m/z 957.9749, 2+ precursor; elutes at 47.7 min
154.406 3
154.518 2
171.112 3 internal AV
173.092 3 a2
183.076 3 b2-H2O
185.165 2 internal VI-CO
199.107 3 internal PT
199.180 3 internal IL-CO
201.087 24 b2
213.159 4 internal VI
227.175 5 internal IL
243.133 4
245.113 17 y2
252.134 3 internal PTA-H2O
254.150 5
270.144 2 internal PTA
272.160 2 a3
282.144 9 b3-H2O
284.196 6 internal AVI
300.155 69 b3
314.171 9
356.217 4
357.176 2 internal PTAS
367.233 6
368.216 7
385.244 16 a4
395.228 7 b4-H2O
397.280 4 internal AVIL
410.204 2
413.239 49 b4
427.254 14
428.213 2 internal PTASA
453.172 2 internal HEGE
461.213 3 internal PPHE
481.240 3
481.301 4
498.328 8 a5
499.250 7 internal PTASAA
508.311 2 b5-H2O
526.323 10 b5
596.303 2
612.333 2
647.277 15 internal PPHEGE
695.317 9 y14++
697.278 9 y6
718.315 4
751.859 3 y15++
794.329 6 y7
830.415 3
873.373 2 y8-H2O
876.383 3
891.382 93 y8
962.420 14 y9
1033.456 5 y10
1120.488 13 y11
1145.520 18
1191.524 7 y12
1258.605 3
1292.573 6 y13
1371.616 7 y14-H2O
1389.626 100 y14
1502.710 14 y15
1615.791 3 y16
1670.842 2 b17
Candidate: EAVILPTASAAPPHEGEPE (very high, 99%)
Modifications: none
Calculated mass: 1913.9371 Da
Mass error: -1.0 ppm
Bond coverage: 13 of 18
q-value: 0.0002
Specificity: one end was not made by the enzyme

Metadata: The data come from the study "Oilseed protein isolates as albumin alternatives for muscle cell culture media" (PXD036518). Sample conditions: organism: Brassica napus; material: rapeseed protein isolate; extract: alkaline extraction, acid precipitation, soluble at pH 7.2, ultrafiltration 3 kDa. Proteins were proteolysed with trypsin. Tandem mass spectra were obtained on Orbitrap Exploris 480 by means of HCD fragmentation.